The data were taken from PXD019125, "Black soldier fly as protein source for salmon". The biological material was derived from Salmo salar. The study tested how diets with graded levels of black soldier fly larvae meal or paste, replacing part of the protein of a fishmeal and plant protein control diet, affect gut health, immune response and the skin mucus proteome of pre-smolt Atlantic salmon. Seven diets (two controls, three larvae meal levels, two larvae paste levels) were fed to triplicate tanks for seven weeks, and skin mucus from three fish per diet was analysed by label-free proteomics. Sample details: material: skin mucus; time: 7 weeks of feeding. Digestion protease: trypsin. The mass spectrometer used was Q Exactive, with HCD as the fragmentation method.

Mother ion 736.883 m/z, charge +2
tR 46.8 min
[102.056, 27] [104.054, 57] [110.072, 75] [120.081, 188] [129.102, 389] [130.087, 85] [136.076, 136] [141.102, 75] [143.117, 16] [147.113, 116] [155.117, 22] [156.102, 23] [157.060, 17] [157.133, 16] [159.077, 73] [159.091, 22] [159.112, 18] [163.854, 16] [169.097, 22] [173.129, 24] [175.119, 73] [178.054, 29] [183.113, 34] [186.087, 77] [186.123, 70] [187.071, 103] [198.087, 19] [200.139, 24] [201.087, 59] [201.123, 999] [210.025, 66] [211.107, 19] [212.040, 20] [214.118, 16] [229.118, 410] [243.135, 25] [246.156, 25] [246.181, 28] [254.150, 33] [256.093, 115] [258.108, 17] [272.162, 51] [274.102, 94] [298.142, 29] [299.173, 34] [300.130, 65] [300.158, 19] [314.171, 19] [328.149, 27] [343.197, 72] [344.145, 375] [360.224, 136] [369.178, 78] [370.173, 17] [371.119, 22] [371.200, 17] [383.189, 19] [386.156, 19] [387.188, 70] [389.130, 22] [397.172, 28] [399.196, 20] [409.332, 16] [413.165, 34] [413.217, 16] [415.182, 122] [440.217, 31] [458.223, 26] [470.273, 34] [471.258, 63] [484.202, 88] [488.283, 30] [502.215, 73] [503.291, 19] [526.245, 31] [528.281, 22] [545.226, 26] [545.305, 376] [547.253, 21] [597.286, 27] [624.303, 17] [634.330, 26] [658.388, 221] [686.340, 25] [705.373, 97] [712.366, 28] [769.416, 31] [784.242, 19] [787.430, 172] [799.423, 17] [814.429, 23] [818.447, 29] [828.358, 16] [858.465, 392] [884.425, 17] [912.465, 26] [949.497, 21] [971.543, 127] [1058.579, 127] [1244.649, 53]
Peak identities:
- y1, 147.11
- y2, 246.18
- y3, 360.22
- y4, 488.28
- y5, 545.31
- y6, 658.39
- y7, 787.43
- y8, 858.47
- y9, 971.54
- y10, 1058.58
- y12, 1244.65
- b2, 229.12
- b3, 344.15
- b4, 415.18
- b5, 502.22
- b7, 686.34
- y1-H2O, 129.10
- y1-NH3, 130.09
- y3-NH3, 343.20
- y4-H2O, 470.27
- y4-NH3, 471.26
- y5-NH3, 528.28
- y7-H2O, 769.42
- b2-H2O, 211.11
- b4-H2O, 397.17
- b5-H2O, 484.20
- b6-H2O, 597.29
- a2, 201.12
- a4, 387.19
- AS internal, 159.08
- GQ internal, 186.09
- NV-CO internal, 186.12
- DA internal, 187.07
- AE internal, 201.09
- NV internal, 214.12
- EL internal, 243.14
- ASL-H2O internal, 254.15
- DAS-H2O internal, 256.09
- ASL internal, 272.16
- DAS internal, 274.10
- LGQ internal, 299.17
- GQN internal, 300.13
- LAE internal, 314.17
- GQNV internal, 399.20
- LGQN internal, 413.22
- immonium E, 102.06
Candidate peptides:
- DIDASLAELGQNVK, confident
Mods: none
Calculated monoisotopic mass: 1471.7518 Da
Bonds covered: 12 of 13
Order not shown by the fragments: D1-I2